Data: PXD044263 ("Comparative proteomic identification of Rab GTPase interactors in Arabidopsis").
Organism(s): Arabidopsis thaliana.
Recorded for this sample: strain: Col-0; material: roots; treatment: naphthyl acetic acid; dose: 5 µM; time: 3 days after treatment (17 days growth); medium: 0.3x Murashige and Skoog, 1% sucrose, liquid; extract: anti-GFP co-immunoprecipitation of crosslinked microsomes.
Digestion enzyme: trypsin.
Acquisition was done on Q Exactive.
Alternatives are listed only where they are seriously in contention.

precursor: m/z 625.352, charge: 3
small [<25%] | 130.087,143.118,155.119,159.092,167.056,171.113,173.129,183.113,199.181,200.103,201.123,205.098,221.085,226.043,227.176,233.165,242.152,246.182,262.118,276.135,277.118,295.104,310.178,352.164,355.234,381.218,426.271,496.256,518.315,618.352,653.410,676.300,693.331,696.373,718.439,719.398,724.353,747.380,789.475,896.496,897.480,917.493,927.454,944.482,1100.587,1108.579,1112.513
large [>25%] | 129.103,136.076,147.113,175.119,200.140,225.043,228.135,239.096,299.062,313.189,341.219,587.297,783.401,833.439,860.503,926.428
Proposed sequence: NILIQAIFQNTGSEVVK (prob. 0.99)
Mods: none
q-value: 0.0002
Observed mass: 1873.034 Da
Order not fixed by the main ion series: N1-I2, I4-A6, F8-Q9, G12-E14
Annotation:
* 129.103 = y1-H2O
* 130.087 = y1-NH3
* 147.113 = y1
* 173.129 = y3++
* 200.140 = a2
* 228.135 = b2
* 246.182 = y2
* 313.189 = internal IQA
* 341.219 = b3
* 355.234 = internal LIQ
* 426.271 = internal LIQA
* 618.352 = y6
* 653.410 = b6
* 719.398 = y7
* 833.439 = y8
* 944.482 = y9-NH3
* 1108.579 = y10
Probable second peptide in the scan: FNTAVVMWAMHPWER/3 at m/z 625.64, with y1 175.119, b2 262.118, y4 587.297, y5 724.353, y7 926.428, y8 1112.513